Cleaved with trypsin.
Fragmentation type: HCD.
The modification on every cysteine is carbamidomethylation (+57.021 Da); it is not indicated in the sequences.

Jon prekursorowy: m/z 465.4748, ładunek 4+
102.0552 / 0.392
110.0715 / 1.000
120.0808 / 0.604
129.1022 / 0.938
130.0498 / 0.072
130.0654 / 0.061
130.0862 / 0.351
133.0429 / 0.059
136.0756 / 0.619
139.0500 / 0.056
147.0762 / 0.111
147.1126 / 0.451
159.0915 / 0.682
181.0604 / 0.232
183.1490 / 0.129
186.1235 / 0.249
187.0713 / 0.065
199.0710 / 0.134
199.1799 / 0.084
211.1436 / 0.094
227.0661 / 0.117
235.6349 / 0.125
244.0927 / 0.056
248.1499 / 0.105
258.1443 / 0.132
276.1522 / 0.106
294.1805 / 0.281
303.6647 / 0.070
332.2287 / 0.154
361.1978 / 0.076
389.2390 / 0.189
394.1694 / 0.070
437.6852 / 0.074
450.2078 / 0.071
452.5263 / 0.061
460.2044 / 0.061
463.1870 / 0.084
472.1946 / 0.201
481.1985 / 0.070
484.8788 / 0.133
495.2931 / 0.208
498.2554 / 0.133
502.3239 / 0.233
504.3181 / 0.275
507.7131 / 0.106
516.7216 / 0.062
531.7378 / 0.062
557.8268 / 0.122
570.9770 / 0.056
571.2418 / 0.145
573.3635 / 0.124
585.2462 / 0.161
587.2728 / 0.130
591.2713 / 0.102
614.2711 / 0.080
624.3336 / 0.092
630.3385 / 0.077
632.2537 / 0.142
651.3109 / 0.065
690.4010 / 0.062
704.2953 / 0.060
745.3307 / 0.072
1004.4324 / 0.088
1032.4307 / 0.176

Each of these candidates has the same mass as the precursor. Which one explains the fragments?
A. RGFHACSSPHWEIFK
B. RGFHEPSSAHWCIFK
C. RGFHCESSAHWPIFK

C; RGFHCESSAHWPIFK. How many b and y ions does each candidate match? 5 for A, 5 for B and 14 for C.

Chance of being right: 99%
Ions assigned: 110.0715 imm(H), 129.1022 y1-H2O, 159.0915 imm(W), 120.0808 imm(F), 147.1126 y1, 102.0552 imm(E), 130.0862 y1-NH3, 294.1805 y2, 504.3181 y4, 472.1946 b8-H2O 2+, 1032.4307 b9, 585.2462 b10 2+, 498.2554 b4, 484.8788 b12 3+, 183.1490 internal PI-CO, 507.7131 b9-H2O 2+, 211.1436 internal PI, 1004.4324 a9, 361.1978 b3, 437.6852 b7 2+, 481.1985 b8 2+, 394.1694 b6 2+, 690.4010 y5, 516.7216 b9 2+, 452.5263 b11 3+, 133.0429 imm(C(cam))